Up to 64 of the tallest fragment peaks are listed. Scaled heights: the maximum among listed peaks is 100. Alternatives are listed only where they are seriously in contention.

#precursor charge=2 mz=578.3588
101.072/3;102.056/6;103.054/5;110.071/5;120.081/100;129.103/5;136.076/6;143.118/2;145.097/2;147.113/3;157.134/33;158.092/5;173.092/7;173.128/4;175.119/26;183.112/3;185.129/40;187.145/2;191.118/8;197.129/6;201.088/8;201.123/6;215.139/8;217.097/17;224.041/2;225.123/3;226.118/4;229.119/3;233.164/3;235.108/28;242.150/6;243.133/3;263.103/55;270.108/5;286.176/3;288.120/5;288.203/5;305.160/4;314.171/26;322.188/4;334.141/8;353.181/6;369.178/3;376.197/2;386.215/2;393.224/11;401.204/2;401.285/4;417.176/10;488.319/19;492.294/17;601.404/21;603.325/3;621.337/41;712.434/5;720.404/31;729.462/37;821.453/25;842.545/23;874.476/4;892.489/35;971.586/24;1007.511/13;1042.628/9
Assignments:
* 101.072 = Imm-Q
* 102.056 = Imm-E
* 157.134 = a2+
* 158.092 = y1-NH3+
* 175.119 = y1+
* 185.129 = b2+
* 286.176 = a3+
* 288.203 = y2+
* 314.171 = b3+
* 401.285 = y3+
* 488.319 = y4+
* 601.404 = y5+
* 712.434 = y6-NH3+
* 729.462 = y6+
* 842.545 = y7+
* 971.586 = y8+
* 1042.628 = y9+
Candidate peptides:
#1 LAEIQLSILR 0.99
Mods: none
Mass error: +0.6 ppm
Cleavages seen: 9 of 9
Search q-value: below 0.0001
Source protein: Probable ribosomal RNA small subunit methyltransferase B (rsmB, P94464)

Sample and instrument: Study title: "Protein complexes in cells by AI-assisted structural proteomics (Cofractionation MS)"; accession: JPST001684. The origin of the sample is Bacillus subtilis subsp. subtilis str. 168. Experimental condition: strain: 168. The digesting enzyme was trypsin. Note that the instrument was Q Exactive.